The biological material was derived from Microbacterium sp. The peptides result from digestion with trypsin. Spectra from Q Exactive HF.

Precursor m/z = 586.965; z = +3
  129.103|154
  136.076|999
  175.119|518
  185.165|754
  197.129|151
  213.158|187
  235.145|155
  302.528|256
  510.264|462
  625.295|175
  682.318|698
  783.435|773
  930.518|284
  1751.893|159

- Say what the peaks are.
  175.119: y1
185.165: a2
213.158: b2
510.264: y4
625.295: y5
682.318: y6
783.435: b7
930.518: b8

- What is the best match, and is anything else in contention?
  IVTRPTDFFGDTFSR, 99%

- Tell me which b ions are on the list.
  b2, b7 and b8.

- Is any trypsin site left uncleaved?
  None present.

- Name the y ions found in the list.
  y1, y4, y5 and y6.